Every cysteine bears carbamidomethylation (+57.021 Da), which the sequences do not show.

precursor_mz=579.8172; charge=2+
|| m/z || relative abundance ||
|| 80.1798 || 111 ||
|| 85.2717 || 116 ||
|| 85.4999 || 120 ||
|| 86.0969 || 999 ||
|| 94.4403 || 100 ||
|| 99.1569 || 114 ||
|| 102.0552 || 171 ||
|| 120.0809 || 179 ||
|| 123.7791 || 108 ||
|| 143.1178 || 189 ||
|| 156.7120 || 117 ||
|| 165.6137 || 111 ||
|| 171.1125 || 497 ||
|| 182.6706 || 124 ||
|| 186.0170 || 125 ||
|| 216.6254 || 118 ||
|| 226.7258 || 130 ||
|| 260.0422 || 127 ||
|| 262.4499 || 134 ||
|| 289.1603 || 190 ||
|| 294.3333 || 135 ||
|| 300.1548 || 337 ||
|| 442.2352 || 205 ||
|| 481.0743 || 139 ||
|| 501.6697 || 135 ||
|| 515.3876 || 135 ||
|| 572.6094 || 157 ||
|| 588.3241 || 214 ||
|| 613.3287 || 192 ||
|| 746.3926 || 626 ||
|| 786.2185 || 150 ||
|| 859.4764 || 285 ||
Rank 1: LGELGTWLGGR
Posterior probability: 99%
Other candidates: nothing close
Mods: none
Formula: C52H83N15O15
Calculated mass: 1157.6193 Da
Error: +0.5 ppm
Backbone bonds with an ion: 5 of 10
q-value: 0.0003
Order not fixed by the main ion series: L1-G2, G5-T6, W7-L8, G9-R11
What each peak is: imm. L/I at 86.0969, imm. E at 102.0552, a2+ at 143.1178, b2+ at 171.1125, y3+ at 289.1603, b3+ at 300.1548, y5+ at 588.3241, y7+ at 746.3926, y8+ at 859.4764

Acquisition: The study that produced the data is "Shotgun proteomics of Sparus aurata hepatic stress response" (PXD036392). Biological source: Sparus aurata. Proteolytic enzyme: trypsin. The instrument was Q Exactive.